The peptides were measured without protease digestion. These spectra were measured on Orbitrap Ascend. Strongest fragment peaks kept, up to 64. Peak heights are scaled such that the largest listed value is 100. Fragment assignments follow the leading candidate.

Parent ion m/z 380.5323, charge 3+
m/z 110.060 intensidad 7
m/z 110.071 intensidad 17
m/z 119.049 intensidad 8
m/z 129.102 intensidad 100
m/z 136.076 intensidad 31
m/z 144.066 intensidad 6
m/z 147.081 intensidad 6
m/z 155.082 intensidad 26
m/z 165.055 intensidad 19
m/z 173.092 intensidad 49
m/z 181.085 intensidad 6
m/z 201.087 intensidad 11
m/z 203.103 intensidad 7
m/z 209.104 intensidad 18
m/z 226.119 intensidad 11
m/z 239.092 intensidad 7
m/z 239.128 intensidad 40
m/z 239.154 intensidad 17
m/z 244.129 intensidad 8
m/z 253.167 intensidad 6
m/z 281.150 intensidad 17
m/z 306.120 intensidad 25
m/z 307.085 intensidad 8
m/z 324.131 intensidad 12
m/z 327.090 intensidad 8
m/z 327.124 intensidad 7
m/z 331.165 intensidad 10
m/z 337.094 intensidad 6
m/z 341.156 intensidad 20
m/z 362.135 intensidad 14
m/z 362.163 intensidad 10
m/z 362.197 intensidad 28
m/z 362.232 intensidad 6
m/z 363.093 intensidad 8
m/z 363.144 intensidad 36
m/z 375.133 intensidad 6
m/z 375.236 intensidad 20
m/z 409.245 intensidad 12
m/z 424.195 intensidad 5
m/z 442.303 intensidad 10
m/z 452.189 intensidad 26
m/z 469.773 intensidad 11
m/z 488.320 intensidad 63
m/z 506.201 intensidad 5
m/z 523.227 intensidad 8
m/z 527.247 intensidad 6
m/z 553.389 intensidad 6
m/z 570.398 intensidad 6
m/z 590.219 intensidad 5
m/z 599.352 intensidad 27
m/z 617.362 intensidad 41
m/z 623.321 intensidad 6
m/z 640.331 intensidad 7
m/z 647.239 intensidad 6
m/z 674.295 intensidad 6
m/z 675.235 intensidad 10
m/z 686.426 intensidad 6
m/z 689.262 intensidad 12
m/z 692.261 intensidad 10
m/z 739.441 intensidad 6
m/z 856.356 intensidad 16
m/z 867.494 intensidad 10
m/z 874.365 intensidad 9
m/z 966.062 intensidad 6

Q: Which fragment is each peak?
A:
375.236 → y3
488.320 → y4
617.362 → y5
209.104 → b2
324.131 → b3
452.189 → b4
523.227 → b5
599.352 → y5-H2O
306.120 → b3-H2O
506.201 → b5-NH3
424.195 → a4
110.071 → imm(H)

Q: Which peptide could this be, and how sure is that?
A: HADQAEIRSL
Confidence: 99%

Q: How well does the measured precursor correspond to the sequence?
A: The calculated m/z is 380.5316, so the error is +1.7 ppm.

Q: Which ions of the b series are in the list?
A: b2, b3, b4 and b5.

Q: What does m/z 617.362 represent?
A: Assignment for m/z 617.362: y5, i.e. the last 5 residues (EIRSL), charge 1+.

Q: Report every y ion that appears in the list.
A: y3, y4 and y5.